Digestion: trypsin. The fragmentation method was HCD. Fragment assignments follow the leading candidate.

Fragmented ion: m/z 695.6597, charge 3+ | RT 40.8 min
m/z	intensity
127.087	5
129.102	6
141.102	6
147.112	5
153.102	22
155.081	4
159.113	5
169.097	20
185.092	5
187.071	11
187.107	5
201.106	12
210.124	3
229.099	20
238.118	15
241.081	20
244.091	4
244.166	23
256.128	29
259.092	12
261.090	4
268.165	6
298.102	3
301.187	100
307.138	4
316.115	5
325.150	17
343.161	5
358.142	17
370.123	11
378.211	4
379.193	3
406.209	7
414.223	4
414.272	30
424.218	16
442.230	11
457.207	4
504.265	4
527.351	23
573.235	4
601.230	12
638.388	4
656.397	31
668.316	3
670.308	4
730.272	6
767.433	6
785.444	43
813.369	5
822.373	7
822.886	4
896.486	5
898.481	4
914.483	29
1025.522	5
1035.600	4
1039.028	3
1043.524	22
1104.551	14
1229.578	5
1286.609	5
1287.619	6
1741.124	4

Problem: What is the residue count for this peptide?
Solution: 20 residues.

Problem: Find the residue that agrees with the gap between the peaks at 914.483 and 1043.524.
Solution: Measured gap 129.041 versus residue mass 129.043: a match to glutamate (E).

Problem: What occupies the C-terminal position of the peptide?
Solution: Lysine, written K.

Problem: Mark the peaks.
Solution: y1 +K = 147.112, y2 +P = 244.166, y3 +G = 301.187, y4 +L = 414.272, y5 +L = 527.351, y6 +E = 656.397, y7 +E = 785.444, y8 +E = 914.483, y9 +E = 1043.524, y11 +GE = 1229.578, y12 +G = 1286.609, y15^2 +PME = 822.373, b2 +VS = 187.107, b5 +SPA = 442.230, y1-H2O = 129.102, y6-H2O = 638.388, y7-H2O = 767.433, y9-H2O = 1025.522, y15-H2O^2 = 813.369, b2-H2O = 169.097, b3-H2O = 256.128, b5-H2O = 424.218, a2 = 159.113, int. GP-CO = 127.087, int. GP = 155.081, int. SP = 185.092, int. EG = 187.071, int. PM-CO = 201.106, int. PM = 229.099, int. EE-H2O = 241.081, int. EGG = 244.091, int. EE = 259.092, int. ME = 261.090, int. LGP = 268.165, int. GEE-H2O = 298.102, int. GEE = 316.115, int. SSPA = 343.161, int. PME = 358.142, int. PMEGGE = 601.230, y12 isotope = 1287.619

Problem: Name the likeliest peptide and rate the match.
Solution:
- VSSPAPMEGGEEEEELLGPK, 99%

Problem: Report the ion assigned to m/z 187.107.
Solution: It is b2 at m/z 187.107: the first 2 residues (VS), charge 1+.